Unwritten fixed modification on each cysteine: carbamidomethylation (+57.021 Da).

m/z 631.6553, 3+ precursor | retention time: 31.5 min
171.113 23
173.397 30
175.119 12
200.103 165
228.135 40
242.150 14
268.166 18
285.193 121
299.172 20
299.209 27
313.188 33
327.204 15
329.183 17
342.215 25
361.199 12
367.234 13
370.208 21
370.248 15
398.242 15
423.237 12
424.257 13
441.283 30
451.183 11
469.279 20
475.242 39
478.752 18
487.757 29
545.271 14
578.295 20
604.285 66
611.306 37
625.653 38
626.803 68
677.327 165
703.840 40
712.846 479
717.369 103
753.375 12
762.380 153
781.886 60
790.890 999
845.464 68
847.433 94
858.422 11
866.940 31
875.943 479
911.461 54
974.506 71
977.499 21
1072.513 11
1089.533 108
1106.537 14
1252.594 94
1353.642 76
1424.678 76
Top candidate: AAGLGVATYDEKLENWR
P(correct): 99%
Chemical formula: C84H129N23O27
Monoisotopic mass: 1891.9428 Da
Explained intensity: 95%
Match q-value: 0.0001
Protein: p-aminobenzoate N-oxygenase AurF (FEAC_14740, A0A0D8FUP8)
Organism: Ferrimicrobium acidiphilum
Measured neutral mass: 1891.944 Da
Stretches of unproven order: none
Identified fragments:
171.113 GL internal
175.119 y1
200.103 b3
228.135 GLG internal
242.150 AGL internal
285.193 a4
299.172 AGLG internal
313.188 b4
327.204 GLGV internal
329.183 GVAT internal
342.215 a5
361.199 y2
370.208 b5
423.237 y6(2+)
441.283 a6
451.183 ATYD internal
469.279 b6
475.242 y3
478.752 y7-18(2+)
487.757 y7(2+)
545.271 y8(2+)
604.285 y4
625.653 parent-18(3+)
626.803 y9(2+)
677.327 y10(2+)
703.840 y11-18(2+)
712.846 y11(2+)
717.369 y5
753.375 y12-18(2+)
762.380 y12(2+)
781.886 y13-18(2+)
790.890 y13(2+)
845.464 y6
847.433 y14(2+)
866.940 y15-18(2+)
875.943 y15(2+)
911.461 y16(2+)
974.506 y7
1072.513 y8-17
1089.533 y8
1252.594 y9
1353.642 y10
1424.678 y11

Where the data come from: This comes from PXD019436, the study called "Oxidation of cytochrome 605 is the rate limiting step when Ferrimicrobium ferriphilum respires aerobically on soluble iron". The sample was sourced from Ferrimicrobium acidiphilum DSM 19497. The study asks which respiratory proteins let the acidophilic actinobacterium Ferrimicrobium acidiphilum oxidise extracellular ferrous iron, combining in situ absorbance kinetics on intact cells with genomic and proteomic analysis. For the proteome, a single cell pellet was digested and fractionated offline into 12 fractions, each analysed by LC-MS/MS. Recorded for this sample: run type: fraction series; strain: DSM 19497; material: cells; fraction: basic reverse phase fraction 08. Protease: trypsin. The instrument in this experiment was Orbitrap Fusion; ions were fragmented by HCD.